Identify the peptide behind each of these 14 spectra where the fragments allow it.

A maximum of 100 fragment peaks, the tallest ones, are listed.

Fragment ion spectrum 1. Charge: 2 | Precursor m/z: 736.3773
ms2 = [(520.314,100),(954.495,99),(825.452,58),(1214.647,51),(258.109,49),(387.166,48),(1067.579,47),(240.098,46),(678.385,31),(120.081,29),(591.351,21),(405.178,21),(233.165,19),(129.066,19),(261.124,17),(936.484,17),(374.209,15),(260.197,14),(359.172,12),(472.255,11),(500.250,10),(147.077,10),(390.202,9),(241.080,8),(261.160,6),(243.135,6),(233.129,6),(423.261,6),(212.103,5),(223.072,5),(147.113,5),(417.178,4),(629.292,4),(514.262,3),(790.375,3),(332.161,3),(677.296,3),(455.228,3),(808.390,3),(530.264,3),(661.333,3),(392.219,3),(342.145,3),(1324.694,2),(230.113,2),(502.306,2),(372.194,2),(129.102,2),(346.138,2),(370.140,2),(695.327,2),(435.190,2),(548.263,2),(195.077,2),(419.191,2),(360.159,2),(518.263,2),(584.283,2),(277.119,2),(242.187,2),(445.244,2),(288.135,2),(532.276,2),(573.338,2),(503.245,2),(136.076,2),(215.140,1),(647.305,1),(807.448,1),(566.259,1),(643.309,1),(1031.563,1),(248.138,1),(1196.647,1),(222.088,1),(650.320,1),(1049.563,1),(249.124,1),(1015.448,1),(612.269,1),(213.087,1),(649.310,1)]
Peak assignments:
m/z 147.11: y1 +K
m/z 260.20: y2 +L
m/z 423.26: y3 +Y
m/z 520.31: y4 +P
m/z 591.35: y5 +A
m/z 678.39: y6 +S
m/z 825.45: y7 +F
m/z 954.50: y8 +E
m/z 1067.58: y9 +I
m/z 1214.65: y10 +F
m/z 258.11: b2 +EQ
m/z 405.18: b3 +F
m/z 518.26: b4 +I
m/z 647.31: b5 +E
m/z 129.10: y1-H2O
m/z 242.19: y2-H2O
m/z 502.31: y4-H2O
m/z 807.45: y7-H2O
m/z 936.48: y8-H2O
m/z 1049.56: y9-H2O
m/z 1196.65: y10-H2O
m/z 1324.69: y11-H2O
m/z 240.10: b2-H2O
m/z 241.08: b2-NH3
m/z 387.17: b3-H2O
m/z 500.25: b4-H2O
m/z 629.29: b5-H2O
m/z 230.11: a2
m/z 215.14: int. IE-CO
m/z 233.13: int. PY-CO
m/z 233.17: int. FI-CO
m/z 243.14: int. IE
m/z 249.12: int. EF-CO
m/z 261.12: int. PY
m/z 261.16: int. FI
m/z 277.12: int. EF
m/z 332.16: int. APY
m/z 372.19: int. FIE-H2O
m/z 374.21: int. PYL
m/z 390.20: int. FIE
m/z 419.19: int. SAPY
m/z 435.19: int. EFSA
m/z 445.24: int. APYL
m/z 120.08: Imm-F
m/z 136.08: Imm-Y
Proposed sequence: EQFIEFSAPYLK (high)
Theoretical neutral mass: 1470.7395 Da

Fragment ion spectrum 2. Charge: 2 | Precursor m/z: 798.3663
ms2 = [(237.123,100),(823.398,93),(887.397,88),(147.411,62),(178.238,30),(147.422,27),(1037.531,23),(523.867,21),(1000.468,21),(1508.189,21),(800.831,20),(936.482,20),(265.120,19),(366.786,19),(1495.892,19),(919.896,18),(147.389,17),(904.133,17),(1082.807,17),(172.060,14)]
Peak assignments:
m/z 887.40: y8
m/z 1000.47: y9 +I
m/z 265.12: b2 +TY
m/z 823.40: b8
m/z 936.48: y9-CH4SO
m/z 1037.53: y10-CH4SO
m/z 237.12: a2
Proposed sequence: TYTETIGGM[Oxidation]YQSTK (fairly high)
Theoretical neutral mass: 1594.7185 Da

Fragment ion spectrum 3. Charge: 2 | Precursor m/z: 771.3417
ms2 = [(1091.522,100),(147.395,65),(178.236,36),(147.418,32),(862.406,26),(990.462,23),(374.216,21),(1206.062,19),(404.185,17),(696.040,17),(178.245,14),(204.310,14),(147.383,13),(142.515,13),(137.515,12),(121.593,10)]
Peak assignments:
m/z 374.22: y4
m/z 862.41: y8
m/z 990.46: y9 +Q
m/z 1091.52: y10 +T
Proposed sequence: MTAM[Oxidation]TQEEMVAGAR (medium) or M[Oxidation]TAMTQEEMVAGAR (very low)

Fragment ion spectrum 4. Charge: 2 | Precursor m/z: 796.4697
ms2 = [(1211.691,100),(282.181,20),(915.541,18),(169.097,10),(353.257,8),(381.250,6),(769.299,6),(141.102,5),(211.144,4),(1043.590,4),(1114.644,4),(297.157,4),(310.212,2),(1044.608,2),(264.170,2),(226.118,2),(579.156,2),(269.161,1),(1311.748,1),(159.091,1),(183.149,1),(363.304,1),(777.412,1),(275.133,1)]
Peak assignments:
m/z 915.54: y8
m/z 1114.64: y11 +AGA
m/z 1211.69: y12 +P
m/z 169.10: b2 +AP
m/z 282.18: b3 +L
m/z 381.25: b4 +V
m/z 264.17: b3-H2O
m/z 141.10: a2
m/z 353.26: a4
m/z 183.15: int. PL-CO
m/z 211.14: int. PL
m/z 226.12: int. PAG
m/z 297.16: int. PAGA
m/z 310.21: int. PLV
Proposed sequence: APLVPAGAPVVNALFR (fairly high)
Theoretical neutral mass: 1590.9246 Da

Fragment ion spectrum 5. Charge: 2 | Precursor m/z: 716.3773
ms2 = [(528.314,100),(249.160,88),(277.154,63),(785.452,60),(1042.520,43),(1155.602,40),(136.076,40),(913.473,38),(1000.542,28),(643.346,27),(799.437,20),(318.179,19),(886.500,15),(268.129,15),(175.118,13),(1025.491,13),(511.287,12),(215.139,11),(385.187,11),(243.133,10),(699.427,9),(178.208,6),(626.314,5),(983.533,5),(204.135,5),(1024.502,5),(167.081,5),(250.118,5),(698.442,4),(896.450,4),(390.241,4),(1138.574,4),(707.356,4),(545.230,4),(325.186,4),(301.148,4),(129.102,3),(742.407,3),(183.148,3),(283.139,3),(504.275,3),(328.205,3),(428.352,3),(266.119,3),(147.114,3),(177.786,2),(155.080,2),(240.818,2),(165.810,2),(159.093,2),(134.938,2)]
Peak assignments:
m/z 147.11: y1 +K
m/z 204.14: y2 +G
m/z 318.18: y3 +N
m/z 528.31: y5 +PI
m/z 643.35: y6 +D
m/z 742.41: y7 +V
m/z 799.44: y8 +G
m/z 913.47: y9 +N
m/z 1042.52: y10 +E
m/z 1155.60: y11 +I
m/z 277.15: b2 +YI
m/z 390.24: b3 +I
m/z 129.10: y1-H2O
m/z 301.15: y3-NH3
m/z 511.29: y5-NH3
m/z 626.31: y6-NH3
m/z 896.45: y9-NH3
m/z 1024.50: y10-H2O
m/z 1025.49: y10-NH3
m/z 1138.57: y11-NH3
m/z 249.16: a2
m/z 215.14: int. IE-CO
m/z 243.13: int. IE
m/z 325.19: int. PIN
m/z 136.08: Imm-Y
Proposed sequence: YIIENGVDPINGK (high)
Theoretical neutral mass: 1430.7405 Da

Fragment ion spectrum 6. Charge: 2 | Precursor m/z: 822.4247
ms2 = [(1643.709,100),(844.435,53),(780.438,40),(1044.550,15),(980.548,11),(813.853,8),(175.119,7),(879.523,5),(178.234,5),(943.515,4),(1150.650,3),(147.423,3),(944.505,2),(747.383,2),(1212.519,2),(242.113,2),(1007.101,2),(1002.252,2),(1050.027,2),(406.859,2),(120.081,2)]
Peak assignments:
m/z 175.12: y1 +R
m/z 747.38: y6
m/z 844.44: y7 +P
m/z 1044.55: y9 +TV
m/z 780.44: y7-CH4SO
m/z 980.55: y9-CH4SO
m/z 242.11: int. GPS
Proposed sequence: STGPSGLTVPQSPM[Oxidation]LR (fairly high)
Theoretical neutral mass: 1642.8349 Da

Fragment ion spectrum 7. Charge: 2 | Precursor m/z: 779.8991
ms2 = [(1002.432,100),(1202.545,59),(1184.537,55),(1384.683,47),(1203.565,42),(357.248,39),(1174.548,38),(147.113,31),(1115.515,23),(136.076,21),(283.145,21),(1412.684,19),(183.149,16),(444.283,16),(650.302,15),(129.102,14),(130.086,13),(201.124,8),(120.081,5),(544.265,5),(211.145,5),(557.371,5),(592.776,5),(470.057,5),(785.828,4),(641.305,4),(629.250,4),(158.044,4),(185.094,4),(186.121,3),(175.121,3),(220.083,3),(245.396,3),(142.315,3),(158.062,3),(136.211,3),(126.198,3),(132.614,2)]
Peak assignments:
m/z 147.11: y1 +K
m/z 357.25: y3 +PI
m/z 444.28: y4 +S
m/z 557.37: y5 +I
m/z 1002.43: b8
m/z 1115.52: b9 +I
m/z 1202.55: b10 +S
m/z 650.30: b11++ +P
m/z 1412.68: b12 +I
m/z 129.10: y1-H2O
m/z 130.09: y1-NH3
m/z 1184.54: b10-H2O
m/z 592.78: b10-H2O++
m/z 641.31: b11-H2O++
m/z 283.15: a2
m/z 1174.55: a10
m/z 1384.68: a12
m/z 183.15: int. PI-CO
m/z 185.09: int. SP
m/z 201.12: int. IS
m/z 211.15: int. PI
m/z 120.08: Imm-F
m/z 136.08: Imm-Y
Proposed sequence: YFTFRGDDISPIK (fairly high)
Theoretical neutral mass: 1557.7827 Da

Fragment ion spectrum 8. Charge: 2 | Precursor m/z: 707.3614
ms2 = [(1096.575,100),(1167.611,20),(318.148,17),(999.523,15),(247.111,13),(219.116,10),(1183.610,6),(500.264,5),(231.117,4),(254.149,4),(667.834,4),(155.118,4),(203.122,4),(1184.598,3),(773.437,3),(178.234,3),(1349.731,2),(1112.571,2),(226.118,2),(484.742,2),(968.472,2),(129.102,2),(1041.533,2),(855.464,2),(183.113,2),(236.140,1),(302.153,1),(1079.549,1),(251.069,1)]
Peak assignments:
m/z 999.52: y9
m/z 500.26: y9++
m/z 1096.58: y10 +P
m/z 1167.61: y11 +A
m/z 247.11: b2 +M[Oxidation]V
m/z 318.15: b3 +A
m/z 129.10: y1-H2O
m/z 1079.55: y10-NH3
m/z 183.11: b2-CH4SO
m/z 254.15: b3-CH4SO
m/z 219.12: a2
Proposed sequence: M[Oxidation]VAPPESQRPASK (fairly high)
Theoretical neutral mass: 1412.7082 Da

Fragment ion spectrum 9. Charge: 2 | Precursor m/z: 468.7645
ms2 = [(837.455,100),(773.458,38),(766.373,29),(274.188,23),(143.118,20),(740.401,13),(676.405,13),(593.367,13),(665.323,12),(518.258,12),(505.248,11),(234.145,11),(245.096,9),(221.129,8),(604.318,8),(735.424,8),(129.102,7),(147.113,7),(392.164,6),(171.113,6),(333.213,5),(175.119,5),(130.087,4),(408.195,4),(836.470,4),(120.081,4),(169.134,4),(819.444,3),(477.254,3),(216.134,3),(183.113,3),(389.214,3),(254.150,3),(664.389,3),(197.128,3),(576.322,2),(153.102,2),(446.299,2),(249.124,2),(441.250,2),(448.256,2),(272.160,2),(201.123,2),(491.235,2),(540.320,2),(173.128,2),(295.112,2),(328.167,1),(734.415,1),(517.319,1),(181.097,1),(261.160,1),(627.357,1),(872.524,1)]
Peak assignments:
m/z 147.11: y1 +K
m/z 234.15: y2 +S
m/z 333.21: y3 +V
m/z 446.30: y4 +I
m/z 593.37: y5 +F
m/z 740.40: y6 +M[Oxidation]
m/z 837.46: y7 +P
m/z 197.13: b2 +VP
m/z 491.24: b4 +M[Oxidation]F
m/z 604.32: b5 +I
m/z 129.10: y1-H2O
m/z 130.09: y1-NH3
m/z 216.13: y2-H2O
m/z 676.41: y6-CH4SO
m/z 773.46: y7-CH4SO
m/z 819.44: y7-H2O
m/z 540.32: b5-CH4SO
m/z 169.13: a2
m/z 576.32: a5
m/z 245.10: int. PM[Oxidation]
m/z 261.16: int. FI
m/z 295.11: int. M[Oxidation]F
m/z 392.16: int. PM[Oxidation]F
m/z 408.20: int. M[Oxidation]FI
m/z 505.25: int. PM[Oxidation]FI
m/z 120.08: Imm-F
Proposed sequence: VPM[Oxidation]FIVSK (high)
Theoretical neutral mass: 935.5150 Da

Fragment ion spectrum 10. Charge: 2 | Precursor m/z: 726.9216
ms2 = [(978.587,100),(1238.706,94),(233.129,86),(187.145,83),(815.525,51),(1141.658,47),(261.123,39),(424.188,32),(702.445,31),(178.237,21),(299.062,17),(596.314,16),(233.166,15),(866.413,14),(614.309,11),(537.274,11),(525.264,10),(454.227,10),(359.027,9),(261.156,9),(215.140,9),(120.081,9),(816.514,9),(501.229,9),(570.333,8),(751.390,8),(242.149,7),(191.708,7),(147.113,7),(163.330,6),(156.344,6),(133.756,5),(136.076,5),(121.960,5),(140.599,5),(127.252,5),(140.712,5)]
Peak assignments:
m/z 147.11: y1 +K
m/z 702.45: y6
m/z 815.53: y7 +I
m/z 978.59: y8 +Y
m/z 1141.66: y9 +Y
m/z 1238.71: y10 +P
m/z 215.14: b2 +TL
m/z 187.15: a2
m/z 233.13: int. PY-CO
m/z 261.12: int. PY
m/z 424.19: int. PYY
m/z 537.27: int. LPYY
m/z 136.08: Imm-Y
Proposed sequence: TLPYYIVETLLK (high)
Theoretical neutral mass: 1451.8276 Da

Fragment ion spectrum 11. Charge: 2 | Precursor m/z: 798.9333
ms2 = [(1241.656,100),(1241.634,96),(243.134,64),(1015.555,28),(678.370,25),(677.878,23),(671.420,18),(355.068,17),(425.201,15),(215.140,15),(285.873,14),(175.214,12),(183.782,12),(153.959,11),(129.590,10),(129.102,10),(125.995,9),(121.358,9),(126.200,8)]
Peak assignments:
m/z 671.42: y6
m/z 1015.56: y10
m/z 1241.66: y12 +PE
m/z 677.88: y13++ +L
m/z 243.13: b2 +LE
m/z 129.10: y1-H2O
m/z 215.14: a2
Proposed sequence: LELPEGETGPSAIRK (fairly high)
Theoretical neutral mass: 1595.8519 Da

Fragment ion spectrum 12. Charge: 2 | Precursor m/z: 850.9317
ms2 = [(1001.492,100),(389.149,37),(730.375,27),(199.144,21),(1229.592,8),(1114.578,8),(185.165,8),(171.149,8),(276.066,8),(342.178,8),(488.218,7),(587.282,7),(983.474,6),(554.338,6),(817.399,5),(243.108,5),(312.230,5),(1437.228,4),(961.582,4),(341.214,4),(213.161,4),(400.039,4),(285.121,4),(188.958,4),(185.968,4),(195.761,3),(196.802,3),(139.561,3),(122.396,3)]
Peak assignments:
m/z 730.38: y7
m/z 817.40: y8 +S
m/z 1001.49: y10 +PS
m/z 1114.58: y11 +L
m/z 1229.59: y12 +D
m/z 199.14: b2 +VV
m/z 312.23: b3 +I
m/z 587.28: b5 +C[Carbamidomethyl]D
m/z 983.47: y10-H2O
m/z 171.15: a2
m/z 185.17: int. VI-CO
m/z 213.16: int. VI
m/z 276.07: int. C[Carbamidomethyl]D
m/z 389.15: int. IC[Carbamidomethyl]D
m/z 488.22: int. VIC[Carbamidomethyl]D
Proposed sequence: VVIC[Carbamidomethyl]DLPSSPGQETAK (fairly high)
Theoretical neutral mass: 1699.8451 Da

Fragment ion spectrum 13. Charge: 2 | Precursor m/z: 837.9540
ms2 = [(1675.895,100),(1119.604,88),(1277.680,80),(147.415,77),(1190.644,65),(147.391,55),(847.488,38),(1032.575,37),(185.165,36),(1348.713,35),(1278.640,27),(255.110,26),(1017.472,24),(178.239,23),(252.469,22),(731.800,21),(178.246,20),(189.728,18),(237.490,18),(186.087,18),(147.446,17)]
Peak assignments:
m/z 847.49: y8
m/z 1032.58: y10 +NA
m/z 1119.60: y11 +S
m/z 1190.64: y12 +A
m/z 1277.68: y13 +S
m/z 1348.71: y14 +A
m/z 185.17: a2
m/z 186.09: int. NA
Proposed sequence: VLNASASNASVLNSTVK (fairly high)
Theoretical neutral mass: 1673.8948 Da

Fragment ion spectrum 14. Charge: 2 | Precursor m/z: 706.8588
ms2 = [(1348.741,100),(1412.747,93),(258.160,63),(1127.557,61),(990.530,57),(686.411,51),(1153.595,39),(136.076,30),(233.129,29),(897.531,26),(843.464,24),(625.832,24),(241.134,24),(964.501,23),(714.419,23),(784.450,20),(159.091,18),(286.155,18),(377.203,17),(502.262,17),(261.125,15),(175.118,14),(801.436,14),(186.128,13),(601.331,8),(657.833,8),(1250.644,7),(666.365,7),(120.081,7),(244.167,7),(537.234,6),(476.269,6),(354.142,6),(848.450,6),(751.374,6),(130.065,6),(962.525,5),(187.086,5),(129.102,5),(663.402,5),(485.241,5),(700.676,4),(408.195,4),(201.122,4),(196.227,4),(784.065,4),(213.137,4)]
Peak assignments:
m/z 377.20: y3 +TEK
m/z 476.27: y4 +V
m/z 686.41: y6 +PL
m/z 801.44: y7 +D
m/z 964.50: y8 +Y
m/z 1127.56: y9 +Y
m/z 286.16: b2 +WV
m/z 129.10: y1-H2O
m/z 258.16: a2
m/z 136.08: Imm-Y
m/z 159.09: Imm-W
Proposed sequence: WVYYDPLVTEK (high)
Theoretical neutral mass: 1411.7024 Da

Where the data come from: Species in the dataset: Spodoptera frugiperda and Trichoplusia ni. Cell pellets lysed by sonication in RapiGest, reduced/alkylated, TCA precipitated, LysC/trypsin digested, HLB desalted, offline high-pH RP fractionation into 10 pooled fractions; nanoLC-MS/MS DDA HCD on Orbitrap Fusion Lumos. The digest was prepared with trypsin. Where isotope peaks gave a fragment's charge, it was converted to its singly charged m/z.